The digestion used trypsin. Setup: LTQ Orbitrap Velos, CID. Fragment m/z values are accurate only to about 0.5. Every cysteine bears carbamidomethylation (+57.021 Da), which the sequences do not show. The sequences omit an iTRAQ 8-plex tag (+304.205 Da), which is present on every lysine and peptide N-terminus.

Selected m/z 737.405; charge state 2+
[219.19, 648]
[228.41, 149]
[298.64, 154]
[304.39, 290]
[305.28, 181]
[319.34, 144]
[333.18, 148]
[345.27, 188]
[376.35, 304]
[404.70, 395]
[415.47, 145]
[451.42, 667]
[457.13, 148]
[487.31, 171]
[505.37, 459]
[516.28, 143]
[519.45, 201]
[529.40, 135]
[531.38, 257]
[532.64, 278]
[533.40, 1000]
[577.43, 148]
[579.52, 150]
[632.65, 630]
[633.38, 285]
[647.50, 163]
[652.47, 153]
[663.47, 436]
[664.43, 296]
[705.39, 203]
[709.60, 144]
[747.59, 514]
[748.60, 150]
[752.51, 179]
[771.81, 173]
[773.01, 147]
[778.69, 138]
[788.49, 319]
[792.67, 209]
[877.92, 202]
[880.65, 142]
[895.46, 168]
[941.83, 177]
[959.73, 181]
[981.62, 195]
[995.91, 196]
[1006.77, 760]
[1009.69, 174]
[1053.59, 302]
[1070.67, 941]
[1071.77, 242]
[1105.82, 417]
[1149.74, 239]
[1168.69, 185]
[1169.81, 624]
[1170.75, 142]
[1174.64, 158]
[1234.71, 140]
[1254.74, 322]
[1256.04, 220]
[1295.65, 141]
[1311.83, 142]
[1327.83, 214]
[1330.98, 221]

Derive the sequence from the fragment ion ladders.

The 2+ precursor at m/z 737.405 corresponds to a neutral mass of 1472.795 Da.

Reading from the C-terminal end, the y series starts at water plus a proton (19.018):
y1 451.42: +432.40 = K(+304.21)
y? 941.83: +490.41 = a gap that this step does not resolve
y? 1070.67: +128.84 = E
Taking the last y ion from MH+ leaves 403.13 = V with the terminal +304.21

b ladder from the N-terminus, baseline proton = 1.007:
b1 404.70: +403.69 = V with the terminal +304.21
b2 533.40: +128.70 = E
b3 632.65: +99.25 = V
b4 747.59: +114.94 = D
Going from the last b ion to the whole peptide (MH+ minus water): 708.20 = a gap that this step does not resolve

Joining the ladders at b 747.59 and y 451.42: 275.80 = a gap that could be E + F, or E + M(+15.99), or L/I + Y

The steps fix VEVD<275.80>K, where a mass stands for residues that they leave open.

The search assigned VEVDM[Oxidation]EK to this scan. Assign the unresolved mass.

M[Oxidation]E accounts for the 275.80 gap (calc. 276.078).
Whole peptide: calculated 1472.801 Da, measured 1472.795.

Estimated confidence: strong
Identified fragments: 451.42 is y1; 941.83 is y5; 1070.67 is y6; 404.70 is b1; 533.40 is b2; 632.65 is b3; 747.59 is b4; 709.60 is y3-H2O; 376.35 is a1; 505.37 is a2; 748.60 is b4 iso1; 1071.77 is y6 iso1